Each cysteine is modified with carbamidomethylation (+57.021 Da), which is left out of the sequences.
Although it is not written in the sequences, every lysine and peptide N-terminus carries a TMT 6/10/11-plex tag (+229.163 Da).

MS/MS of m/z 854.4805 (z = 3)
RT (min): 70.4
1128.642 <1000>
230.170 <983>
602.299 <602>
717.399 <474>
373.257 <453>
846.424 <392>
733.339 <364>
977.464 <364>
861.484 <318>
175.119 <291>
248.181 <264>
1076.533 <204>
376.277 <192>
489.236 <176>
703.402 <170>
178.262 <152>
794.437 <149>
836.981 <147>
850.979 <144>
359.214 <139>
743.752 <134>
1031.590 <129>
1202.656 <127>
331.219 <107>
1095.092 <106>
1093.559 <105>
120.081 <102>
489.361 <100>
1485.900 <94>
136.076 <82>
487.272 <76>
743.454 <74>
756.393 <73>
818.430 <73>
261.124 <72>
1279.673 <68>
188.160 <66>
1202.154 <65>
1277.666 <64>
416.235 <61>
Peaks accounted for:
1128.642: y10
230.170: tag ion
602.299: b4
717.399: b9++
373.257: y3
846.424: b6
733.339: b5
977.464: b7
861.484: y7
175.119: y1
1076.533: b8
489.236: int. PYLD
794.437: b11++
850.979: b12++
359.214: b1
1031.590: y9
331.219: a1
1095.092: b16++
1485.900: y11
136.076: imm Y
487.272: b3
743.454: y11++
818.430: a6
261.124: int. PY
416.235: b2
Rank 1: EGADMLMVKPGLPYLDVVR (secure)
Elemental formula: C110[13C]8H195N25[15N]2O31S2
Precursor mass error: +1.3 ppm
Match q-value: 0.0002
Protein: Delta-aminolevulinic acid dehydratase (Alad, G3HHZ9)
Organism: Cricetulus griseus
Stretches of unproven order: P13-D16

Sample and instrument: The origin of the sample is Cricetulus griseus. Experimental condition: tmt channels: CHO-K1-IgG cells, CHL-YN-IgG cells, lung tissue (triplicates); fraction: 12. Protein digestion was performed with trypsin. MS/MS on Orbitrap Fusion Lumos, fragmentation by HCD.